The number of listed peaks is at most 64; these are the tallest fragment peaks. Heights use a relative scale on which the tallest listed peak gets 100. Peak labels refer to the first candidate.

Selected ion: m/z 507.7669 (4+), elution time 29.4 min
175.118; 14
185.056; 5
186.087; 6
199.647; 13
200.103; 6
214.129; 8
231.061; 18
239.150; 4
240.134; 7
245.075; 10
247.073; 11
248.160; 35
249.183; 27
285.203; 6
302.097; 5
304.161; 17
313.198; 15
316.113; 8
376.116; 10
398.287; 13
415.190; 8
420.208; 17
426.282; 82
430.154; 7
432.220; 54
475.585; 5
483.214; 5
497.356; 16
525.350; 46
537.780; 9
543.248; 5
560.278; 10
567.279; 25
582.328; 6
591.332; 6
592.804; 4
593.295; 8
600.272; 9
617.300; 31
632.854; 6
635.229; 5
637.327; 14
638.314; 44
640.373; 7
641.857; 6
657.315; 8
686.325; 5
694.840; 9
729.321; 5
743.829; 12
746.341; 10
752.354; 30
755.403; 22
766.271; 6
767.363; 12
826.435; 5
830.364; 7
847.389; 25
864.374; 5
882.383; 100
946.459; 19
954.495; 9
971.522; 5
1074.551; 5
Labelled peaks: y1 +R = 175.118, y2 +E = 304.161, y3 +Q = 432.220, y4 +Q = 560.278, y5 +G = 617.300, y6 +E = 746.341, y7 +T = 847.389, y8 +V = 946.459, y9 +K = 1074.551, y9^2 = 537.780, y11^2 +AQ = 637.327, y12^2 +D = 694.840, y13^2 +N[Deamidated] = 752.354, b2 +GR = 214.129, b3 +V = 313.198, b4 +L = 426.282, b5 +V = 525.350, b6 +N[Deamidated] = 640.373, b7 +D = 755.403, b8 +A = 826.435, b9 +Q = 954.495, b11^2 +KV = 591.332, b12^2 +T = 641.857, y3-NH3 = 415.190, y4-NH3 = 543.248, y5-NH3 = 600.272, y6-NH3 = 729.321, y7-NH3 = 830.364, y10-H2O^2 = 592.804, y10-NH3^2 = 593.295, y12-NH3^2 = 686.325, b11-H2O^2 = 582.328, b12-H2O^2 = 632.854, a3 = 285.203, a4 = 398.287, a5 = 497.356, int(GQ) = 186.087, int(AQ) = 200.103, int(N[Deamidated]D) = 231.061, int(N[Deamidated]DA) = 302.097, int(N[Deamidated]DAQ) = 430.154
Rank 1: GRVLVN[Deamidated]DAQKVTEGQQER - 99%
Formula: C83H142N28O31 | Calculated mass: 2027.0396 Da | Intensity explained: 61% | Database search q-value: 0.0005 | Source protein: Transcription intermediary factor 1-beta (TRIM28, Q13263) | Protein positions: 310-327 | Measured neutral mass: 2027.038 Da

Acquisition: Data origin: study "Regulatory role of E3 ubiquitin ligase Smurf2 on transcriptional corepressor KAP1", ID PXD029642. Species of origin: Homo sapiens. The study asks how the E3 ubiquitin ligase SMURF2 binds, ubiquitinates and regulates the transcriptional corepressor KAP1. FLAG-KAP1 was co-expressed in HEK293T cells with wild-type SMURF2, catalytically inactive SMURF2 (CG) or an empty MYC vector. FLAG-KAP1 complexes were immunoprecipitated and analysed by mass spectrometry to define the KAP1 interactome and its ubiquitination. The sample: strain: HEK293T; material: cells; genotype: FLAG-KAP1 overexpression. The proteins underwent trypsin digestion. Instrument: Q Exactive; fragmentation: HCD.